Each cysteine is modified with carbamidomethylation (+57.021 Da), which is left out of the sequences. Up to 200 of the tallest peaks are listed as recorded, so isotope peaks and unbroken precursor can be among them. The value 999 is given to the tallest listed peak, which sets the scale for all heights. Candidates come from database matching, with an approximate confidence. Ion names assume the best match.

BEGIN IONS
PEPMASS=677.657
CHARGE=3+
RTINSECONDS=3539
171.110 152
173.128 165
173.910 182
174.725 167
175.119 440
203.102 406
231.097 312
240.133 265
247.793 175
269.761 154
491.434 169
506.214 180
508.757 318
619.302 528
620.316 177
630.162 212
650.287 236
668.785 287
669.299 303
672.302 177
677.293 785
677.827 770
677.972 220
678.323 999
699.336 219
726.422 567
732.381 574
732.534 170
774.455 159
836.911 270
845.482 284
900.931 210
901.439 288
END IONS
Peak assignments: 732.381 -> y6 | 619.302 -> y5 | 175.119 -> y1 | 203.102 -> a2 | 508.757 -> y8++ | 231.097 -> b2 | 901.439 -> y14++ isotope | 650.287 -> b10++ | 900.931 -> y14++ | 506.214 -> y4
ID: TEEFQKHDFHLLESDR [highly likely, 90%]
Elemental formula: C89H131N25O30
Calculated mass: 2029.9494 Da
Cleavages seen: 6 of 15
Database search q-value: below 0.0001
Protein: NAD(P)H-flavin oxidoreductase (BATR1942_01490, A0ABM5LTT6)
Position in protein: 122-137
Organism: Bacillus atrophaeus
Neutral mass: 2029.949 Da

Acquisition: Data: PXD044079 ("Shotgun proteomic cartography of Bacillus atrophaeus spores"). The biological material was derived from Bacillus atrophaeus ATCC 9372. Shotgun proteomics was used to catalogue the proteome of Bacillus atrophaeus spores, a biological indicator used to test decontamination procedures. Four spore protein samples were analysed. Recorded for this sample: strain: ATCC 9372; material: spores; extract: SDS-PAGE single band, trypsin digest. Proteolysis: trypsin. Instrument: Q Exactive HF.